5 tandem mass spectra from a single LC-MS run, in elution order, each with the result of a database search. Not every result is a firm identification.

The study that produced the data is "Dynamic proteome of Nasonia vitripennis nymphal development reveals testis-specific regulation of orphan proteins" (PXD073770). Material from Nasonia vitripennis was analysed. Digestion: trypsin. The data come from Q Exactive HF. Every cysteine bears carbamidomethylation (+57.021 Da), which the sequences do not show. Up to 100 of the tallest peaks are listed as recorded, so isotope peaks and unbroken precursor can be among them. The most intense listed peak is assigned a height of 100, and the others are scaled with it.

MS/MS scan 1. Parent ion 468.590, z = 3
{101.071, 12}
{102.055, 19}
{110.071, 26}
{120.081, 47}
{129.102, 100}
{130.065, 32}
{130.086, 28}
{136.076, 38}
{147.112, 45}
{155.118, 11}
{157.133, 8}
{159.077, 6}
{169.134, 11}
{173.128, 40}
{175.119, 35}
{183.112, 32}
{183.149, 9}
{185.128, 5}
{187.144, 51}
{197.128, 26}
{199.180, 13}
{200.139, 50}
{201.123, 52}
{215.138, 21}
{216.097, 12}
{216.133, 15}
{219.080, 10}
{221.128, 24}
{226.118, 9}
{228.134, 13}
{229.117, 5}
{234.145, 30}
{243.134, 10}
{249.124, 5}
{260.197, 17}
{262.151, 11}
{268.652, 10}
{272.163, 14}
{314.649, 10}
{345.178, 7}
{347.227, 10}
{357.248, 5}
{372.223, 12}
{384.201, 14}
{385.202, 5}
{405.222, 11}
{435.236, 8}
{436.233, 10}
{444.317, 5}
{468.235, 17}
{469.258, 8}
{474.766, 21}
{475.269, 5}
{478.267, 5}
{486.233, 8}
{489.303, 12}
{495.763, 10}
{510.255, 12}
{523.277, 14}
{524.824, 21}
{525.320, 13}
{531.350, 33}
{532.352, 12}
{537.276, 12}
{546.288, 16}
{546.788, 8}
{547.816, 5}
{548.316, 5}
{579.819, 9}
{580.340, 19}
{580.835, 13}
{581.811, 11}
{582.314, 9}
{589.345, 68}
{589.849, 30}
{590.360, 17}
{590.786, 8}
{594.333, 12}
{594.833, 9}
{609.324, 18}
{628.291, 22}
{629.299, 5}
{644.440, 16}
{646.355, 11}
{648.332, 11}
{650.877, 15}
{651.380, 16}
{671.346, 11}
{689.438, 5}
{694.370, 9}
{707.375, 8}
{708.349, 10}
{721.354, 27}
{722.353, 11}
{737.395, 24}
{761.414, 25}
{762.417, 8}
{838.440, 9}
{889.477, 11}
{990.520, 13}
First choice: NESKNDAISAIIK via the M+1 peak (strong, 85%)
Explained intensity: 21%
Neutral mass: 1402.748 Da (M+1 peak)
Order not fixed by the main ion series: N1-E2, S3-A7
Annotated peaks:
- 102.055: imm. E
- 129.102: y1-H2O
- 130.086: y1-NH3
- 147.112: y1
- 187.144: y3++
- 216.097: a2
- 260.197: y2
- 444.317: y4
- 531.350: y5
- 532.352: y5 iso1
- 580.340: y11++
- 644.440: y6

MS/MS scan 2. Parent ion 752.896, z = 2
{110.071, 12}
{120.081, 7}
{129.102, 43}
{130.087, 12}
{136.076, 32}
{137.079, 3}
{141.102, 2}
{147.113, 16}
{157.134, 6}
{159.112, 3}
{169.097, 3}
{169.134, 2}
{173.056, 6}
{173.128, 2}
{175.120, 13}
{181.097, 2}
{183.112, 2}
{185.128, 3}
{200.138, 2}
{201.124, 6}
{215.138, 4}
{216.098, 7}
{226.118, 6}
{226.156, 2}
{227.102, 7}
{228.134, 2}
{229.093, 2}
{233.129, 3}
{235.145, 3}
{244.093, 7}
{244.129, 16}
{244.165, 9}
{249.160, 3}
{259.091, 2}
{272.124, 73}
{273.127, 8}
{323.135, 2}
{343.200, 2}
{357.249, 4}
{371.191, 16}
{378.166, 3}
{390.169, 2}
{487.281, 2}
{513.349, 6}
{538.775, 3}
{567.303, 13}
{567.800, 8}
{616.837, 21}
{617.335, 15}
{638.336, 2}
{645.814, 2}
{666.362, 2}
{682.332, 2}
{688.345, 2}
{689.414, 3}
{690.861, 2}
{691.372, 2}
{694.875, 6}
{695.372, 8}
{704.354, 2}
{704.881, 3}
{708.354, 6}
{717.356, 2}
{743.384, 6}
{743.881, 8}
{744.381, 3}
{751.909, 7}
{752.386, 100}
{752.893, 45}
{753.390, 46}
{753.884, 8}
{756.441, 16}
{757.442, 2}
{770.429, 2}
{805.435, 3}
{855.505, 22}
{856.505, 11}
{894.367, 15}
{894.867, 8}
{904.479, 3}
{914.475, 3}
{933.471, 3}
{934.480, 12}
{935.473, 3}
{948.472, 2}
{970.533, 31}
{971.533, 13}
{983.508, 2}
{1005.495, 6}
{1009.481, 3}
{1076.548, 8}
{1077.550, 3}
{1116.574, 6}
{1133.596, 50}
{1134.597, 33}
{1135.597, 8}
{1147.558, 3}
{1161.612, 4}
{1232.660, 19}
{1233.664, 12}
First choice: DGVVYDVNERPLK via the M+1 peak (very strong, 98%)
Explained intensity: 57%
Neutral mass: 1503.777 Da (M+1 peak)
Order not fixed by the main ion series: N8-E9, P11-L12
Annotated peaks:
- 129.102: y1-H2O
- 130.087: y1-NH3
- 136.076: imm. Y
- 137.079: imm. Y iso1
- 147.113: y1
- 173.056: b2
- 216.098: internal NE-CO
- 244.093: internal NE
- 244.129: a3
- 272.124: b3
- 273.127: b3 iso1
- 343.200: a4
- 357.249: y3
- 371.191: b4
- 378.166: internal VYD
- 513.349: y4
- 567.303: y9++
- 567.800: y9++ iso1
- 616.837: y10++
- 617.335: y10++ iso1
- 666.362: y11++
- 694.875: y12++
- 695.372: y12++ iso1
- 743.384: precursor-H2O++
- 743.881: precursor-NH3++
- 744.381: precursor-NH3++ iso1
- 756.441: y6
- 757.442: y6 iso1
- 855.505: y7
- 856.505: y7 iso1
- 970.533: y8
- 971.533: y8 iso1
- 1116.574: y9-NH3
- 1133.596: y9
- 1134.597: y9 iso1
- 1135.597: y9 iso2
- 1147.558: b10
- 1232.660: y10
- 1233.664: y10 iso1

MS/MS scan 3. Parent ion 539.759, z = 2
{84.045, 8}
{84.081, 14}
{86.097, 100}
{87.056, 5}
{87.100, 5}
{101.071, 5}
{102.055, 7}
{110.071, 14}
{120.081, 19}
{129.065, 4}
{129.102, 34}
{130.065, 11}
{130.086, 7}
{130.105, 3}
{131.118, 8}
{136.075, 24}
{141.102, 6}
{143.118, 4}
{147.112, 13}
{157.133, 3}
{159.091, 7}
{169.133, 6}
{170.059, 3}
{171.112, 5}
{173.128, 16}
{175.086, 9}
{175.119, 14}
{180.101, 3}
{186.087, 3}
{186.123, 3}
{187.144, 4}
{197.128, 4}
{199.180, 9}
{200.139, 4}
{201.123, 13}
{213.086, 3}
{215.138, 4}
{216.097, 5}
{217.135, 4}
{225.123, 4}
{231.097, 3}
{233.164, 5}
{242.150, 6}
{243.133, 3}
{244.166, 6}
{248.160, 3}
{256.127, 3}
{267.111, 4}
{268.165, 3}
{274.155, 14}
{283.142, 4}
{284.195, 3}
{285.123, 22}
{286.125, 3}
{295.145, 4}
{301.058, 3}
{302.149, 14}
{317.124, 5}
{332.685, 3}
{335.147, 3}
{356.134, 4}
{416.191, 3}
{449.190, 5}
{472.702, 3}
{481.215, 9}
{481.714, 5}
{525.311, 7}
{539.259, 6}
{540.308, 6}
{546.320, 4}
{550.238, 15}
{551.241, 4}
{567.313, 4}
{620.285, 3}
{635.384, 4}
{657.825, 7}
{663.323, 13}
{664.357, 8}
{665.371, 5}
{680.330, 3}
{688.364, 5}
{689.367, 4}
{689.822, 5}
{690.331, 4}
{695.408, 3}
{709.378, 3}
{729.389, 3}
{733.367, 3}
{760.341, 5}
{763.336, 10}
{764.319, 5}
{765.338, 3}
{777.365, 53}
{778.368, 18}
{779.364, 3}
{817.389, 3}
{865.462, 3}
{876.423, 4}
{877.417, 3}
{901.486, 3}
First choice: VW[+15.9949]NLTNCR (moderate, 75%)
Neutral mass: 1077.503 Da
Annotated peaks:
- 86.097: imm. L/I
- 87.056: imm. N
- 87.100: imm. L/I iso1
- 159.091: imm. W
- 175.119: y1
- 267.111: y4-NH3++
- 274.155: a2
- 302.149: b2
- 335.147: y2
- 416.191: b3
- 449.190: y3
- 481.215: y7-H2O++
- 481.714: y7-H2O++ iso1
- 550.238: y4
- 551.241: y4 iso1
- 663.323: y5
- 760.341: y6-NH3
- 777.365: y6
- 778.368: y6 iso1

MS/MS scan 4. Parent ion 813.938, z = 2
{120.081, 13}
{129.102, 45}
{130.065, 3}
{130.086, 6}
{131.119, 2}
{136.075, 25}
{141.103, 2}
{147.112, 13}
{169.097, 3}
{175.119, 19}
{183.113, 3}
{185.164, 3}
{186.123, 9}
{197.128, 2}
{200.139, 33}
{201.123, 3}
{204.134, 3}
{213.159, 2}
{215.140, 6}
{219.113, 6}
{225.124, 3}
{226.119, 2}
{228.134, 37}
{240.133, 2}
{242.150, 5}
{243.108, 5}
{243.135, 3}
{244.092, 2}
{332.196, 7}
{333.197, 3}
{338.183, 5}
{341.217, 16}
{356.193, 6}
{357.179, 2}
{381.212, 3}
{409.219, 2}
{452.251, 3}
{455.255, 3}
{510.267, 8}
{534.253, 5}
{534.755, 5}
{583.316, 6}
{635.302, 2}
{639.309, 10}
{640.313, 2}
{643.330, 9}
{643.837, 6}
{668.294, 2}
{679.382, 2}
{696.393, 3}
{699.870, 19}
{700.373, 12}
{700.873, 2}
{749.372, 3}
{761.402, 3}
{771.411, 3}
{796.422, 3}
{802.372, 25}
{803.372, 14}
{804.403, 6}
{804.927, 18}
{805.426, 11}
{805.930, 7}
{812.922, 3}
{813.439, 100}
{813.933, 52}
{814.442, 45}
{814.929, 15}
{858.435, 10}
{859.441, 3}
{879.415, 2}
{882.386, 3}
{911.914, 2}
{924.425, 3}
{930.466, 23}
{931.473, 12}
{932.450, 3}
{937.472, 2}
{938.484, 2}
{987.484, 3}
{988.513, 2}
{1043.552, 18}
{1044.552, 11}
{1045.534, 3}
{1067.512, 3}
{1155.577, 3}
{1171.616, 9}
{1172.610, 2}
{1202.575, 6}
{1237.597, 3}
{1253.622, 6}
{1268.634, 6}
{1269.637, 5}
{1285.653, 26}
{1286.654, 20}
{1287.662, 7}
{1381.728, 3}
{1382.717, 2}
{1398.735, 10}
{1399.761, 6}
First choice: NLLNQLKYETAYR via the M+1 peak (very strong, 99%)
Explained intensity: 59%
Neutral mass: 1625.861 Da (M+1 peak)
Order not fixed by the main ion series: N1-L2
Annotated peaks:
- 136.075: imm. Y
- 175.119: y1
- 200.139: a2
- 228.134: b2
- 242.150: internal QL
- 243.108: internal NQ
- 338.183: y2
- 341.217: b3
- 356.193: internal LNQ
- 409.219: y3
- 510.267: y4
- 583.316: b5
- 639.309: y5
- 640.313: y5 iso1
- 643.330: y10++
- 643.837: y10++ iso1
- 679.382: b6-NH3
- 699.870: y11++
- 700.373: y11++ iso1
- 700.873: y11++ iso2
- 802.372: y6
- 803.372: y6 iso1
- 804.927: precursor-NH3++
- 805.426: precursor-NH3++ iso1
- 805.930: precursor-NH3++ iso2
- 813.439: precursor++
- 930.466: y7
- 931.473: y7 iso1
- 1043.552: y8
- 1044.552: y8 iso1
- 1171.616: y9
- 1172.610: y9 iso1
- 1268.634: y10-NH3
- 1269.637: y10-NH3 iso1
- 1285.653: y10
- 1286.654: y10 iso1
- 1287.662: y10 iso2
- 1398.735: y11

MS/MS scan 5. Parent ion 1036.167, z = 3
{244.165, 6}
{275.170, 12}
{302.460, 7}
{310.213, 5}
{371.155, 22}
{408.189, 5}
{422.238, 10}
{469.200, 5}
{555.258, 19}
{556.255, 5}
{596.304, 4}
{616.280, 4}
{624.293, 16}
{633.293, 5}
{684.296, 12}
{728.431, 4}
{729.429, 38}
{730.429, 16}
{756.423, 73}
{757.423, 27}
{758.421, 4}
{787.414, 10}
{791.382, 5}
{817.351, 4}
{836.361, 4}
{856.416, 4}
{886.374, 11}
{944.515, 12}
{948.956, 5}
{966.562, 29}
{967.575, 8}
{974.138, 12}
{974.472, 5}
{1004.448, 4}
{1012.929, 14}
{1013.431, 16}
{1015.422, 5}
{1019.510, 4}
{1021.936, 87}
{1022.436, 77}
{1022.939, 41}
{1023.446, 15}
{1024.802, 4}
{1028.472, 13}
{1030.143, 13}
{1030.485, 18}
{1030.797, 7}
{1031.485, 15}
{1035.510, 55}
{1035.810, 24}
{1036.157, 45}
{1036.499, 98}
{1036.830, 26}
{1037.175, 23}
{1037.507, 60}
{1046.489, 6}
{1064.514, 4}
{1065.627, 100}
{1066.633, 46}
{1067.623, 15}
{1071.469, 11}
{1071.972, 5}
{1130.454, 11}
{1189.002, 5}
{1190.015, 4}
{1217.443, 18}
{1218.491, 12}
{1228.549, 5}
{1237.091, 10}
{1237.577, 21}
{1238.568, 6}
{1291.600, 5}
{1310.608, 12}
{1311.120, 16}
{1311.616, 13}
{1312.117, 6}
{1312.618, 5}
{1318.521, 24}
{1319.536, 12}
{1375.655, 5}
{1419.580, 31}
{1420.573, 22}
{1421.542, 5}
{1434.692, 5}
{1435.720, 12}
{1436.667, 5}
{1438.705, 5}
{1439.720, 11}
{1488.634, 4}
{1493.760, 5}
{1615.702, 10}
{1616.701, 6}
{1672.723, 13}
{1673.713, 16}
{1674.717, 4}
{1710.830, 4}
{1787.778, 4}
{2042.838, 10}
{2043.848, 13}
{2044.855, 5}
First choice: ADGNKFGNEIYSVEFSCDKTNPPLFGAK via the M+1 peak (strong, 90%)
Explained intensity: 14%
Neutral mass: 3105.479 Da (M+1 peak)
Order not fixed by the main ion series: A1-K5, G7-I10, S12-V13, S16-K19, T20-N21, P22-L24, G26-K28
Annotated peaks:
- 275.170: y3
- 422.238: y4
- 469.200: b5-NH3
- 616.280: b6-NH3
- 633.293: b6
- 729.429: y7
- 730.429: y7 iso1
- 791.382: y14++
- 944.515: y9
- 948.956: y17++
- 1028.472: b10-H2O
- 1030.143: precursor-NH3+++
- 1030.485: precursor-NH3+++ iso1
- 1046.489: b10
- 1189.002: b21++
- 1228.549: b22-H2O++
- 1237.091: y22++
- 1310.608: y23++
- 1311.120: y23++ iso1
- 1311.616: y23++ iso2
- 1312.117: y23++ iso3
- 1434.692: y13
- 1710.830: y15